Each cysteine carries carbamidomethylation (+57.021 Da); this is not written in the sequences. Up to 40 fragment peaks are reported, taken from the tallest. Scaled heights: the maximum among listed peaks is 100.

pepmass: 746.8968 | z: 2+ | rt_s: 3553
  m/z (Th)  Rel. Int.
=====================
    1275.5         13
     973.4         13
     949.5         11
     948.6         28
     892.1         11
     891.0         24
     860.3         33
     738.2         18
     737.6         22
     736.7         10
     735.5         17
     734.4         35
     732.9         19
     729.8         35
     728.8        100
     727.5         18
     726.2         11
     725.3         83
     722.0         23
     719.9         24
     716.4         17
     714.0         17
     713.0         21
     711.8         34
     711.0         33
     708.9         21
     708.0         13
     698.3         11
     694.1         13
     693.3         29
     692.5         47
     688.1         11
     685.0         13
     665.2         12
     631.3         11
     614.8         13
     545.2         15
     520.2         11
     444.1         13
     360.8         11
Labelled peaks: 734.4 b6, 860.3 y8, 948.6 b8, 738.2 p-H2O^2, 716.4 b6-H2O, 735.5 b6 iso1, 545.2 y5, 444.1 y4, 973.4 y9, 1275.5 b11, 949.5 b8 iso1, 520.2 b4
Proposed peptide: KYDLLTVDTPEAK - very strong, 99%
PTMs: none
Backbone bonds with an ion: 6 of 12
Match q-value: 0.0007
Measured neutral mass: 1491.779 Da

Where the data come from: The sample is from Pieris rapae rapae. Recorded for this sample: health: wild-caught adult male. For digestion, trypsin was used. MS instrument: Orbitrap Fusion Lumos | fragmentation: CID. MS2 resolution: low (0.5 m/z tolerance).